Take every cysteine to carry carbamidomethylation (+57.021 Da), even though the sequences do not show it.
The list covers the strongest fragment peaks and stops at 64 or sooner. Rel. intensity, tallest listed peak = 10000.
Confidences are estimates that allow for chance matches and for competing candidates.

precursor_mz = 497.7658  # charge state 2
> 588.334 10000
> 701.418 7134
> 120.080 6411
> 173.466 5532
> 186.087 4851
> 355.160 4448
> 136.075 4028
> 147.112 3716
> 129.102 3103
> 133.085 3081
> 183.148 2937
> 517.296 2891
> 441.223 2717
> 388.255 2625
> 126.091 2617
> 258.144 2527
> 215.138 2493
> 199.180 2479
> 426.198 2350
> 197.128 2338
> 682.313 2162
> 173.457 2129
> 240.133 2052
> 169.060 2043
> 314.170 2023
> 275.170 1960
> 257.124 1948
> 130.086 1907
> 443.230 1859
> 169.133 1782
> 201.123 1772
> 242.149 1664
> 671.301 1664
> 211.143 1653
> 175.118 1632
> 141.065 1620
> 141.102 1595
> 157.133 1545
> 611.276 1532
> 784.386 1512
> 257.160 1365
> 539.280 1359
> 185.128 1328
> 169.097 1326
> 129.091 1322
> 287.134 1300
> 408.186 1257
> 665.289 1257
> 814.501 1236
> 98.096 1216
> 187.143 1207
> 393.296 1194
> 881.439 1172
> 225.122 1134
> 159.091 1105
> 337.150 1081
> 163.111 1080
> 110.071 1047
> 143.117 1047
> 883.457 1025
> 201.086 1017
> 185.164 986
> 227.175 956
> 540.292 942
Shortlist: {"LPIDFFDK": "50%", "LPLDFFDK": "50%"}
Leucine and isoleucine cannot be told apart here.
Peak assignments, assuming the first:
147.112	y1
671.301	y5
784.386	y6
881.439	y7
441.223	y7 2+
211.143	b2
129.102	y1-H2O
130.086	y1-NH3
183.148	a2
120.080	immonium F

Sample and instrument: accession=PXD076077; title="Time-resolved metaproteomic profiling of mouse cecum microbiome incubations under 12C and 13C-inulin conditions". Cleaved with trypsin. MS instrument: Orbitrap Fusion | fragmentation: HCD.